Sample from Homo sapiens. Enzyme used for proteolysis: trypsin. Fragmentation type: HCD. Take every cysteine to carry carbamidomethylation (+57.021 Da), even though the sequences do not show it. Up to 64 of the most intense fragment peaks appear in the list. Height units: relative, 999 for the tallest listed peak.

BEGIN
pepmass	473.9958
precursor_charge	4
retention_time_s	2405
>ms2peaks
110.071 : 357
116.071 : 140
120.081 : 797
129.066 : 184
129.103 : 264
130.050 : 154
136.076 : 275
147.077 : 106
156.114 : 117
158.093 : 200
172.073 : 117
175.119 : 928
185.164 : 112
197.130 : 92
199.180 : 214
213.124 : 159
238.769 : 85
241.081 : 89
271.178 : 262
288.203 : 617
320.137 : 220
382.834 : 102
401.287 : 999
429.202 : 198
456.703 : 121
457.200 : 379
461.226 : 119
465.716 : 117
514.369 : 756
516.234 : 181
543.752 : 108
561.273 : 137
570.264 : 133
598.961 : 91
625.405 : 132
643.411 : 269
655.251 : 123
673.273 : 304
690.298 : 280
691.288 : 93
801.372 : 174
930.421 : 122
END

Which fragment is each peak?
175.119	y1 +R
288.203	y2 +L
401.287	y3 +I
514.369	y4 +L
643.411	y5 +E
320.137	b3 +[Gln->pyro-Glu]-QAH
457.200	b4 +H
673.273	b6 +TD
801.372	b7 +K
690.298	b12^2+
158.093	y1-NH3
271.178	y2-NH3
625.405	y5-H2O
655.251	b6-H2O
930.421	b8-H2O
465.716	b8-H2O^2+
429.202	a4
110.071	imm. H
120.081	imm. F

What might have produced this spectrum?
  [Gln->pyro-Glu]-QAHHTDKFSSQELILR (0.99)

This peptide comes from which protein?
Protein-glutamine gamma-glutamyltransferase E (TGM3, Q08188), residues 18 to 33.

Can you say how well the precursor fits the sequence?
0.0 ppm, based on a calculated m/z of 473.9958.

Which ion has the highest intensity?
m/z 401.287 is due to y3, that is, the last 3 residues (ILR), charge 1+.